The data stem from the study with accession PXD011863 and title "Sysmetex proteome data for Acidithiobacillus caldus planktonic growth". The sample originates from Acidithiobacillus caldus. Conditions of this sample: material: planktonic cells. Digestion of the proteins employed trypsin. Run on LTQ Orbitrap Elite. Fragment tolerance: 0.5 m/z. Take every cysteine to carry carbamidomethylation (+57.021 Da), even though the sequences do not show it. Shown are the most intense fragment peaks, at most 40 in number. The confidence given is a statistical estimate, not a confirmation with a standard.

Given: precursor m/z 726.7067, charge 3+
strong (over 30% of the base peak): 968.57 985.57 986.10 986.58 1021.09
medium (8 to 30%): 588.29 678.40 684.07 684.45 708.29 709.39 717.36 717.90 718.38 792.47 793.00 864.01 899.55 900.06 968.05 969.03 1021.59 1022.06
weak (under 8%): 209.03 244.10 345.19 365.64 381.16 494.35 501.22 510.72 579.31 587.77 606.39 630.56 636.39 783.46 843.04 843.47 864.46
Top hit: HAGDLTPEEAHQLLREHPK 99%
Formula: C94H148N30O30; Monoisotopic mass: 2177.0978 Da; Error: +0.2 ppm; Explained intensity: 33%; Backbone bonds with an ion: 8 of 18; Protein match: Sulfurtransferase (BAE27_04055, A0A1E7YTZ9); Taxon: Acidithiobacillus caldus; Neutral mass: 2177.098 Da; Residues whose order the peaks leave open: G3-L5, P7-A10, Q12-H17
Ions assigned: {"y17++": 985.57, "y18++": 1021.09, "b17++": 968.05, "b16++ or y15++": 899.55, "y13++": 792.47, "b18+++": 678.40, "y14++": 843.04, "y2": 244.10, "b5": 494.35, "y13-H2O++": 783.46, "b2": 209.03, "y9++": 579.31, "y8++": 510.72}